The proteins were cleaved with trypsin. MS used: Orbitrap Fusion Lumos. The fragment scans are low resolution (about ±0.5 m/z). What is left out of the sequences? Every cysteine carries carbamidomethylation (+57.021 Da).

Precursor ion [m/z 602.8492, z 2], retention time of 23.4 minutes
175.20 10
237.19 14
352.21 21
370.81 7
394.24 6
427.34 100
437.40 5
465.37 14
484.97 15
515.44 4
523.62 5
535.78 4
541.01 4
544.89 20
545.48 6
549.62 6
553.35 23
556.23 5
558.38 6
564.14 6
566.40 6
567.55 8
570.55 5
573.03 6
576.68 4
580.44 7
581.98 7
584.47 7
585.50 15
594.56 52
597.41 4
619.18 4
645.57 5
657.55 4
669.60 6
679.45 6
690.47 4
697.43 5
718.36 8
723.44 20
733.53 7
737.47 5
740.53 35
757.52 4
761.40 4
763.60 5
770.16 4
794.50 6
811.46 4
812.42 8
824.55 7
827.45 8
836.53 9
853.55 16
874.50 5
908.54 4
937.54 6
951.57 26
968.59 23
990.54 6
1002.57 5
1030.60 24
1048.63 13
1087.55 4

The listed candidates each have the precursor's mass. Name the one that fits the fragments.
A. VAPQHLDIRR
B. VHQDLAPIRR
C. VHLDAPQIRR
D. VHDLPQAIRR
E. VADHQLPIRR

D. Matched ions (b and y): 8 for A, 11 for B, 14 for C, 17 for D and 8 for E.

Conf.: very strong
Peak assignments:
mz,ion
175.20,y1
237.19,b2
352.21,b3
370.81,y6(2+)
427.34,y7(2+) or y3-NH3
465.37,b4
484.97,y8(2+)
515.44,y4
553.35,y9(2+)
690.47,b6
723.44,y6-NH3
740.53,y6
761.40,b7
836.53,y7-NH3
853.55,y7
874.50,b8
951.57,y8-NH3
968.59,y8
1030.60,b9